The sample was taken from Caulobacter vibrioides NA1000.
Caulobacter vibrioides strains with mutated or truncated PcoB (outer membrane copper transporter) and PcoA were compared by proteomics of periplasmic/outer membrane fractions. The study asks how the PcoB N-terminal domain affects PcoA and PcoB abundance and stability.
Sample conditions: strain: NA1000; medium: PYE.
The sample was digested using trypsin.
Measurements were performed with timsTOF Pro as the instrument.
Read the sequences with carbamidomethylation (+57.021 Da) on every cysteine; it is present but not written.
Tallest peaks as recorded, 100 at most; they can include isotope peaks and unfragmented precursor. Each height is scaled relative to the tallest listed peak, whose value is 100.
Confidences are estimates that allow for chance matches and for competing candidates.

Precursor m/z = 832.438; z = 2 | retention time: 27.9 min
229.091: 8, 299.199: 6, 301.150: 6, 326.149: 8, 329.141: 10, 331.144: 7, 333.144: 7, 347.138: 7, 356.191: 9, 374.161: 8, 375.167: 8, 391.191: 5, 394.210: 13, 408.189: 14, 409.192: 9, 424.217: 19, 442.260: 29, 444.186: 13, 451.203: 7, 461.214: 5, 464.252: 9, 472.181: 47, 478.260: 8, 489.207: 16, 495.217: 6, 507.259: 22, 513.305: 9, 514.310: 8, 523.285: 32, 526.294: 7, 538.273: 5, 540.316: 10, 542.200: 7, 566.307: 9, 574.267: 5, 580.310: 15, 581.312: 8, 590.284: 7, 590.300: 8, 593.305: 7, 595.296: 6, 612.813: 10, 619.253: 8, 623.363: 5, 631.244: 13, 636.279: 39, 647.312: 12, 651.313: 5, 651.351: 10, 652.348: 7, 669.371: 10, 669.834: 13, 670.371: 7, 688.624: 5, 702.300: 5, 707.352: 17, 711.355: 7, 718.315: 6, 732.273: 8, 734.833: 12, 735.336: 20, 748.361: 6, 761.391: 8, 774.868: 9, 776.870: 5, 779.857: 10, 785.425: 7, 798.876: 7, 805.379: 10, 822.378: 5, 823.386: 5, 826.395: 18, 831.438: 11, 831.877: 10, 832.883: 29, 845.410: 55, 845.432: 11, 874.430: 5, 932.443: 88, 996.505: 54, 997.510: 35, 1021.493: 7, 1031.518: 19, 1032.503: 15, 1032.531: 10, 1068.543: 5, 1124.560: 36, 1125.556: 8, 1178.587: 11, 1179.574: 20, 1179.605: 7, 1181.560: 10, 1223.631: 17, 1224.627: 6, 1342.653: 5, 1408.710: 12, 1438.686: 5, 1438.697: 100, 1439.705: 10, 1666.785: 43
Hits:
- AALANVGAPDAEAAPTPK (99%)
Intensity explained: 19%; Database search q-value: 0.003; Neutral mass: 1662.861 Da; Order not fixed by the main ion series: A1-L3, A4-N5, G7-A8, P9-A13, A14-K18
Peak identities:
ion	m/z
b5-NH3	424.217
y5	513.305
b6-NH3	523.285
b6	540.316
b7-NH3	580.310
b7-NH3 13C	581.312
b8-NH3	651.351
y10	996.505
y10 13C	997.510
y12	1124.560
y12 13C	1125.556
y13	1223.631
y13 13C	1224.627
y15	1408.710